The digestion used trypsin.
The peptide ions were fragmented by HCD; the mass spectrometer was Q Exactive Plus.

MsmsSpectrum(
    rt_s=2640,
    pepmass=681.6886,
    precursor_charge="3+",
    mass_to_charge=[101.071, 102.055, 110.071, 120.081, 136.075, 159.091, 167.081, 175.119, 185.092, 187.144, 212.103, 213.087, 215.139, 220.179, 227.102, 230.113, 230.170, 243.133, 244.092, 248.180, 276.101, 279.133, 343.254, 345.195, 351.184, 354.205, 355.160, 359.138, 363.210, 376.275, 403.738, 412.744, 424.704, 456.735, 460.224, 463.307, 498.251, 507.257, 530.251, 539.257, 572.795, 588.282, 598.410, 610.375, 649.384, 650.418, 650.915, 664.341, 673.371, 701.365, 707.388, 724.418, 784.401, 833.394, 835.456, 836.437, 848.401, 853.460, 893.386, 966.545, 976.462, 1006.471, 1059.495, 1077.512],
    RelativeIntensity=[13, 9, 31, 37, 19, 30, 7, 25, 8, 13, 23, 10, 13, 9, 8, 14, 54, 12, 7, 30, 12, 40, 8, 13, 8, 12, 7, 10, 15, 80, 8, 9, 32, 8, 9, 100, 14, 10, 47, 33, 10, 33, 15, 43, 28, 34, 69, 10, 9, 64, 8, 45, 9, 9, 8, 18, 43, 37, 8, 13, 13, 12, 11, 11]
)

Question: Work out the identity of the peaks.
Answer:
463.307 y2
376.275 y1
701.365 b4
230.170 tag ion
724.418 y4
848.401 b5
610.375 y3
853.460 y5
120.081 F immonium
588.282 b3
212.103 int(QT-H2O)
836.437 y5-NH3
230.113 int(QT)
101.071 Q immonium
215.139 int(TL)
976.462 b6
966.545 y6
187.144 int(TL-CO)
345.195 b1
243.133 int(LE)
276.101 int(M[Oxidation]Q)
1077.512 b7
1059.495 b7-H2O
460.224 b2
784.401 b5-CH4SO
102.055 E immonium
673.371 a4
835.456 y5-H2O
707.388 y4-NH3
244.092 int(DQ)

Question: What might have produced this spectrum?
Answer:
1. [TMT6plex]-N[Deamidated]DQLM[Oxidation]QTLENFSK[TMT6plex] - 99%

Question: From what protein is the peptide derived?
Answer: VCBS repeat-containing protein (E8L03_15220, A0ABX6NKH0), residues 133 to 145 (shared; other genes: 1).

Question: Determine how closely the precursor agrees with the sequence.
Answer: The error is +2.1 ppm, given a calculated m/z of 681.6871.